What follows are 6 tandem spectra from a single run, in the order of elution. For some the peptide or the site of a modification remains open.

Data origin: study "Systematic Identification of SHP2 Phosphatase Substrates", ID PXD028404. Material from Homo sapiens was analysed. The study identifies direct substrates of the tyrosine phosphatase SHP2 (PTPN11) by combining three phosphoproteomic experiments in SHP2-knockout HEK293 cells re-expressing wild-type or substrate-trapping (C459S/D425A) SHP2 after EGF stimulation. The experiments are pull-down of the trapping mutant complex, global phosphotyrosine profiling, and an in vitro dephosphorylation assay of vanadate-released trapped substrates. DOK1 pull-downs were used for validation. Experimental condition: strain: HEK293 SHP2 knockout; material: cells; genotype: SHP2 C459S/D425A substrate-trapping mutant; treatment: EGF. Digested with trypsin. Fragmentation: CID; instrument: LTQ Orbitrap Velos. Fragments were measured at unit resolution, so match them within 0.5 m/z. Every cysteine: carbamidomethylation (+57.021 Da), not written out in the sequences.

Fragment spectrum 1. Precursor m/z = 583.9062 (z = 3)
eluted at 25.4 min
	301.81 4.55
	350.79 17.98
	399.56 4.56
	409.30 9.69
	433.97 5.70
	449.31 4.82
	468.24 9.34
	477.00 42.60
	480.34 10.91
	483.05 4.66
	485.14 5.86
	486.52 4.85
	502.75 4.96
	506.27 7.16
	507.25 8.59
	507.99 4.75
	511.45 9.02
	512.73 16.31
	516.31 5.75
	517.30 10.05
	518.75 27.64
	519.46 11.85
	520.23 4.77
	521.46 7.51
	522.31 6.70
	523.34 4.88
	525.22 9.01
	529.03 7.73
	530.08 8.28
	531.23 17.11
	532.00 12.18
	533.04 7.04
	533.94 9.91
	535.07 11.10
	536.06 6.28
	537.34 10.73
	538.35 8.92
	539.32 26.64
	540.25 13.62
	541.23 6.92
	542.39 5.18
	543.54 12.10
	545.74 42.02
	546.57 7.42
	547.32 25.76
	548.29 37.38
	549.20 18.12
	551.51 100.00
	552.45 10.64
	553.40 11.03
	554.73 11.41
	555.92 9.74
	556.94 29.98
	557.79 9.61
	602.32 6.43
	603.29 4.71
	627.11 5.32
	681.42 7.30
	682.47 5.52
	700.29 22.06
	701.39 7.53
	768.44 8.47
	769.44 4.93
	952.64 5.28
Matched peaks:
mz,ion
551.51,precursor-H3PO4 3+
477.00,y9 2+
700.29,y12 2+ or b6-H3PO4
350.79,b6-H3PO4 2+
543.54,b10-H3PO4 2+
519.46,y13 3+
535.07,b9 2+
480.34,y4
409.30,y3
511.45,y10-H3PO4 2+
768.44,y7
681.42,y6
952.64,y9
769.44,y7 13C
Candidates, best first:
1. GHRS(+79.97)LS(+79.97)PSSNSAFSR - likely, 65%
2. GHRSLS(+79.97)PS(+79.97)SNSAFSR - unlikely, 10%
3. GHRSLS(+79.97)PSS(+79.97)NSAFSR - unlikely, 5%
4. another sequence or form - unlikely, 20%
The doubt is over which residue is modified.
Source protein: Junctional cadherin 5-associated protein (JCAD, Q9P266) | Measured neutral mass: 1748.697 Da

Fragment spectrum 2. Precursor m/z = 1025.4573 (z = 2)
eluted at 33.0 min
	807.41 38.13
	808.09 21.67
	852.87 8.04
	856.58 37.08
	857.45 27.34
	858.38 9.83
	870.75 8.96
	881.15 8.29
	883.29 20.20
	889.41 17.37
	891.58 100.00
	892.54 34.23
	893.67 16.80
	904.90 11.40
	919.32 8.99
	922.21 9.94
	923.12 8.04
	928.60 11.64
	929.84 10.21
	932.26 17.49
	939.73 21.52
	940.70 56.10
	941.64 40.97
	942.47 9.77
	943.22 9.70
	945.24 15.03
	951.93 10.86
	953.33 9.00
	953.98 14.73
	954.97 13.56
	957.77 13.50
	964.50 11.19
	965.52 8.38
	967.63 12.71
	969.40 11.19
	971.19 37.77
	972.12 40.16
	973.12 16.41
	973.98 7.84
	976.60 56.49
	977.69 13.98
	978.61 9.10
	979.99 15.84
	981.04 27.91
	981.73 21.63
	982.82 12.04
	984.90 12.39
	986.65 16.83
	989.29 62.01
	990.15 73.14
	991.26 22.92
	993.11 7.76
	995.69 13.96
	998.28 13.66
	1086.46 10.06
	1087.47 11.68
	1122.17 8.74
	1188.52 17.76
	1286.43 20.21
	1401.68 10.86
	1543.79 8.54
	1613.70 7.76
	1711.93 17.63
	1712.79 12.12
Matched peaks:
mz,ion
976.60,precursor-H3PO4 2+
940.70,y18 2+
856.58,y16 2+
1286.43,y11
1188.52,y11-H3PO4
889.41,y8-H3PO4
964.50,b11
969.40,y8-H2O
1401.68,y12
1086.46,y9
1543.79,y14
965.52,b11 13C
1613.70,y16-H3PO4
Candidates, best first:
1. VAPAPAAADAEVEQTDAES(+79.97)K - likely, 65%
2. VAPAPAAADAEVEQT(+79.97)DAESK - unlikely, 35%
The doubt is over which residue is modified.
Source protein: A-kinase anchor protein 8 (AKAP8, O43823) | Measured neutral mass: 2048.900 Da

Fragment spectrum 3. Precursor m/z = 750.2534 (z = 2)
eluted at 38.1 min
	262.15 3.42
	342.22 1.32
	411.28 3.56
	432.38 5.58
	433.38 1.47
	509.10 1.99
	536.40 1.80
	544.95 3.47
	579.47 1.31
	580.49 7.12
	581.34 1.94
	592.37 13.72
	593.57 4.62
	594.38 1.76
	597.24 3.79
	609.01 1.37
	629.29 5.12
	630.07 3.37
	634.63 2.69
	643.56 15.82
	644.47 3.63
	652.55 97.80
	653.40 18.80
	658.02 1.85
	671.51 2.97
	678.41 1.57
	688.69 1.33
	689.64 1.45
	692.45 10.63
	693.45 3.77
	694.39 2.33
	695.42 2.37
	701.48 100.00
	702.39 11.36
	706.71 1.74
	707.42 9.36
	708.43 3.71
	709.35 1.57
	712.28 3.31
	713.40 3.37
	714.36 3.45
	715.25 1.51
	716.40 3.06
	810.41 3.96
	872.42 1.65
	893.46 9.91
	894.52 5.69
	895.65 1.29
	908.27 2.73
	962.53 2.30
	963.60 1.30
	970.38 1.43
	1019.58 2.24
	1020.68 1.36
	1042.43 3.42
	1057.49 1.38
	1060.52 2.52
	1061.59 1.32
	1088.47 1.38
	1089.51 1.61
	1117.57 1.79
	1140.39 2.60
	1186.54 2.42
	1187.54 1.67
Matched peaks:
mz,ion
701.48,precursor-H3PO4 2+
592.37,y5
893.46,y7
707.42,y6
894.52,y7 13C
432.38,y4
629.29,y11-H3PO4 2+
593.57,y5 13C
810.41,b8-H3PO4
708.43,y6 13C
1042.43,y8-H2O
262.15,y2
908.27,b8
1140.39,b11-H3PO4
1060.52,y8
1186.54,y10-H3PO4
695.42,b7-H3PO4
962.53,y8-H3PO4
1019.58,y9-H3PO4
1187.54,y10-H3PO4 13C
433.38,y4 13C
970.38,b9-H3PO4
1020.68,y9-H3PO4 13C
1061.59,y8 13C
342.22,b5-H3PO4
963.60,y8-H3PO4 13C
Candidates, best first:
1. SGAS(+79.97)GS(+79.97)WDCGLSR - confident, 98%
Monoisotopic mass: 1498.4949 Da | Error: -1.8 ppm | Source protein: Docking protein 1 (DOK1, Q99704) | Measured neutral mass: 1498.492 Da

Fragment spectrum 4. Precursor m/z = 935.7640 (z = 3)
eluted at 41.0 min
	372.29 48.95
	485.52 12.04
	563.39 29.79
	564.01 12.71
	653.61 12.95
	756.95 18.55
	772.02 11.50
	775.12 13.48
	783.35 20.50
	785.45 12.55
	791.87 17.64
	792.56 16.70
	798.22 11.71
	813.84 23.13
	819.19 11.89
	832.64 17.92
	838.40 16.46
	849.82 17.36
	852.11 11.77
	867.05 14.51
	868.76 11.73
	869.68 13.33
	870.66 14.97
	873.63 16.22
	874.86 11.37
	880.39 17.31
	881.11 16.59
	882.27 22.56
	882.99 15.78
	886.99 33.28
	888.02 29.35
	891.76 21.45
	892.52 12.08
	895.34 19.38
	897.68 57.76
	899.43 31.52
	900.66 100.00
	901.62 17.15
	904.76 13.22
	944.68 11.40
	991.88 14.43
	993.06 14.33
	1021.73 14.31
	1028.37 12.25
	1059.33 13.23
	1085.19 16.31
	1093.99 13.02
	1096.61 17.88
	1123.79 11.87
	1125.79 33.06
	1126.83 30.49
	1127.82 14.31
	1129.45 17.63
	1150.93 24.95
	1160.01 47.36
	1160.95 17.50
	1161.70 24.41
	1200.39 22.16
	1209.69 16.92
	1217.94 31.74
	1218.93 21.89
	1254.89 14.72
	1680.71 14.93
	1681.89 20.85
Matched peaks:
mz,ion
900.66,y9
372.29,y4
1125.79,y11
1217.94,b20 2+
563.39,b4
791.87,b13-H3PO4 2+
901.62,y9 13C
792.56,b6
1680.71,b13
1254.89,y12
1021.73,b8
904.76,b15-H3PO4 2+
485.52,y5
944.68,b15-H2O 2+
Candidates, best first:
1. YRDQQTQTS(+79.97)FSEEPQSSQLLPGAK - unlikely, 35%
2. YRDQQTQTSFS(+79.97)EEPQSSQLLPGAK - unlikely, 35%
3. Y(+79.97)RDQQTQTSFSEEPQSSQLLPGAK - unlikely, 10%
4. YRDQQTQT(+79.97)SFSEEPQSSQLLPGAK - unlikely, 5%
5. another sequence or form - unlikely, 15%
The doubt is over which residue is modified.
Source protein: Junctional cadherin 5-associated protein (JCAD, Q9P266) | Measured neutral mass: 2804.270 Da

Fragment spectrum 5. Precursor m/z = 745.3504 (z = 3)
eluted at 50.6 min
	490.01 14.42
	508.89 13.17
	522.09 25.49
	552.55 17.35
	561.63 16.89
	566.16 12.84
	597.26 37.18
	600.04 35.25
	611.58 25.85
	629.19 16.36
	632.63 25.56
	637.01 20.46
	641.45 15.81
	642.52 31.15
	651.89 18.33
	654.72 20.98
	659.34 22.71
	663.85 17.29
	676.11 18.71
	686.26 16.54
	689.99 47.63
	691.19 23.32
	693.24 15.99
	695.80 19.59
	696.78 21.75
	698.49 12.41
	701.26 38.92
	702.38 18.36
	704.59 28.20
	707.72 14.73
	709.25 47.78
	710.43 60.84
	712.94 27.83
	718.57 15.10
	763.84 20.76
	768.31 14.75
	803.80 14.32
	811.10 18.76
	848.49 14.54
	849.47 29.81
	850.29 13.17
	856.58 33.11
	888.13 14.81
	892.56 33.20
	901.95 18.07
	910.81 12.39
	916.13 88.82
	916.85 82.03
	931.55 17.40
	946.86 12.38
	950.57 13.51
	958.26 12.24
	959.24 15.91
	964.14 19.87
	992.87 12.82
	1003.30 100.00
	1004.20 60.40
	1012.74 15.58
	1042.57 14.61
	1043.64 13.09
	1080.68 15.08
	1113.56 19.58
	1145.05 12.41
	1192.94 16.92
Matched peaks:
mz,ion
689.99,b14 2+
597.26,b13 2+
892.56,y16 2+
856.58,y6 or y15 2+
712.94,precursor-H3PO4 3+
659.34,y5-H3PO4
763.84,y13 2+
1113.56,y8
561.63,b12 2+
629.19,y4
1042.57,y7
950.57,b18 2+
Candidates, best first:
1. SHLLAADAPSSAAWVQT(+79.97)LCR - probable, 90%
Monoisotopic mass: 2233.0351 Da | Error: -2.6 ppm | Source protein: Docking protein 1 (DOK1, Q99704) | Measured neutral mass: 2233.029 Da

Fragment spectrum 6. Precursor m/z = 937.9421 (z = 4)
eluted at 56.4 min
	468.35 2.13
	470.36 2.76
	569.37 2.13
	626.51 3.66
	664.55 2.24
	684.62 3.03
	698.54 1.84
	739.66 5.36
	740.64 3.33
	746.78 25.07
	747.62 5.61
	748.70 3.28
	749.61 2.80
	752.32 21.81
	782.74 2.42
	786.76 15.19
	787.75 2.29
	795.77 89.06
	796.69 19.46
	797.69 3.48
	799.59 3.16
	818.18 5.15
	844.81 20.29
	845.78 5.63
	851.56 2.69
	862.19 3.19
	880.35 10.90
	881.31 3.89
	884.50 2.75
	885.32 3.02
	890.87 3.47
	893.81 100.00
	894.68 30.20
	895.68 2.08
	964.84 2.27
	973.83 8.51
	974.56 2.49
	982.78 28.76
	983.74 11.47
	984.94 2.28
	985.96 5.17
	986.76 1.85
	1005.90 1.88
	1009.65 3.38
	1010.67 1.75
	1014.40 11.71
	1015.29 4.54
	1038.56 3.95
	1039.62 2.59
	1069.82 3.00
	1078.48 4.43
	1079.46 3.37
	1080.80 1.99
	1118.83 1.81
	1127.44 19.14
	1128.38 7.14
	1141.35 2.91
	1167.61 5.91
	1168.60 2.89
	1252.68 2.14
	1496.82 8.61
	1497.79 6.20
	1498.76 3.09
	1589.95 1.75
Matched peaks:
mz,ion
893.81,y15 2+
795.77,y13 2+
982.78,b17 2+
746.78,y12 2+
844.81,y14 2+
1127.44,y20 2+
1014.40,y18 2+
1496.82,b12 or b26-H2O 2+
973.83,b17-H2O 2+ or b17-NH3 2+
1078.48,y19 2+
626.51,y5
1009.65,b9
1252.68,b10
1010.67,b9 13C
Candidates, best first:
1. LTDPKEDPIY(+79.97)DEPEGLAPVPPQGLY(+79.97)DLPREPK - probable, 90%
Monoisotopic mass: 3747.7362 Da | Error: +0.8 ppm | Source protein: Docking protein 1 (DOK1, Q99704) | Measured neutral mass: 3747.739 Da